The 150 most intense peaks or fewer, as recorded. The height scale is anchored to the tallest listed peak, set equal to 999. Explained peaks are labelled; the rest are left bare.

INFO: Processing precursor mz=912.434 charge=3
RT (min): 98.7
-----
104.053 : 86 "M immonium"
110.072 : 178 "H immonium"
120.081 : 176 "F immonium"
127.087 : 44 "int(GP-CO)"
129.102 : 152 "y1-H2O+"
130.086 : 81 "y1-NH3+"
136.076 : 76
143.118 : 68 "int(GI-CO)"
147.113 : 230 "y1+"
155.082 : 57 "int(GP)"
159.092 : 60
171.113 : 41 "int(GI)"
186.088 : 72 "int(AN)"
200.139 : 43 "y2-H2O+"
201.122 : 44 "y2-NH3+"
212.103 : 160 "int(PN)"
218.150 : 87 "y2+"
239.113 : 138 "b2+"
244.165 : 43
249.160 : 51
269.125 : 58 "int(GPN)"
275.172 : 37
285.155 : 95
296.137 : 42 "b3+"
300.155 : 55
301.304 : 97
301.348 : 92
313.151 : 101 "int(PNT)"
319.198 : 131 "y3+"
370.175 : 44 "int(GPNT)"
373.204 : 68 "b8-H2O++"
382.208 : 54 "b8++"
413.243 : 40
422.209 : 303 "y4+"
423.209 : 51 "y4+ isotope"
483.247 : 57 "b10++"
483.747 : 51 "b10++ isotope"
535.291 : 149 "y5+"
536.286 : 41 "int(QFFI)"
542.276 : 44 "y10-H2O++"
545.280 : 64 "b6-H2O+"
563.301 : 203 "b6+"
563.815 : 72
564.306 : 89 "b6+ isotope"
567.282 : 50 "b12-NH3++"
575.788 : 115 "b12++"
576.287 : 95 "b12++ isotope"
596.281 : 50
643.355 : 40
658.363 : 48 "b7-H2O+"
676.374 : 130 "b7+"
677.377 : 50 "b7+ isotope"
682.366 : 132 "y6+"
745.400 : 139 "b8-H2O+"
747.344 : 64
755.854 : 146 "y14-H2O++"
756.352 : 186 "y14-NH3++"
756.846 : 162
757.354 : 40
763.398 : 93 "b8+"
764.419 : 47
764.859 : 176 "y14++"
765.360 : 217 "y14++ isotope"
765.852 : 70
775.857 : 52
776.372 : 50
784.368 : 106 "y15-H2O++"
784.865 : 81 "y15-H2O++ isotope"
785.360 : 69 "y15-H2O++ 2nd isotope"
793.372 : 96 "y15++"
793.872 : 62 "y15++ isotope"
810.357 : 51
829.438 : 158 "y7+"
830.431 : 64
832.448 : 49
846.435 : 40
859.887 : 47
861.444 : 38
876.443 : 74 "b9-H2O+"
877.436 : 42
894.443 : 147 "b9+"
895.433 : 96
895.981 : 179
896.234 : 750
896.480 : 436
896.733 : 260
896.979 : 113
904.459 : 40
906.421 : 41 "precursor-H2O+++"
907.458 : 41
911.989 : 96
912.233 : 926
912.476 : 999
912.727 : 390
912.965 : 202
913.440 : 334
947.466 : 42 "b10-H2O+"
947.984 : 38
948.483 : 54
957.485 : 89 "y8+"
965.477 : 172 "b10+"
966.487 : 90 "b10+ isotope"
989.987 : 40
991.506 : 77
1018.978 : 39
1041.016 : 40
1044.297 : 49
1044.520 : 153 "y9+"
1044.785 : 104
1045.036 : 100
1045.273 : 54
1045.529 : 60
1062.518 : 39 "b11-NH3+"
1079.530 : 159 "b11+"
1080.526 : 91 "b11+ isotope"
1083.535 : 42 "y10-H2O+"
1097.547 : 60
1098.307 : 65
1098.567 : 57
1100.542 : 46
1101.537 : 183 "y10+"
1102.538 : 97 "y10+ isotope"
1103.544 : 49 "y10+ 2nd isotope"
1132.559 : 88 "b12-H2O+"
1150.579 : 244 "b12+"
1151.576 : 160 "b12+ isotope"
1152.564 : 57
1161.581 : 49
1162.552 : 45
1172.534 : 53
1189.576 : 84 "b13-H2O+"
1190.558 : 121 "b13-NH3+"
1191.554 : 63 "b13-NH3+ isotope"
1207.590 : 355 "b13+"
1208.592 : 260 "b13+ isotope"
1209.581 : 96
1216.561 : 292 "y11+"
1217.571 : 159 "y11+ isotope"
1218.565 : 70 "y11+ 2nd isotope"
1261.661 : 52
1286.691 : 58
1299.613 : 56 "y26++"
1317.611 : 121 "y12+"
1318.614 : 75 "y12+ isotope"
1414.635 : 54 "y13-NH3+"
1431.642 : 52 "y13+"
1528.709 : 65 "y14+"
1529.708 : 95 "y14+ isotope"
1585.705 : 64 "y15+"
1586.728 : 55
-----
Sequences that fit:
#1 HTGPGILSMANAGPNTN(deam)GSQFFICTAK: secure
Mods: deamidation on N17
Share of listed intensity explained: 54%
Backbone bonds with an ion: 24 of 26
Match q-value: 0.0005
Neutral mass: 2734.280 Da

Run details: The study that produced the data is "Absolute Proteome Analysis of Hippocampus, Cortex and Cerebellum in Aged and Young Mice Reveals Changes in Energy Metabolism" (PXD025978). The sample material stems from Mus musculus. Conditions of this sample: strain: C57BL/10J; extract: SDS lysate, MED FASP LysC and trypsin digest. Digestion enzyme: trypsin. Instrument: Q Exactive HF, HCD.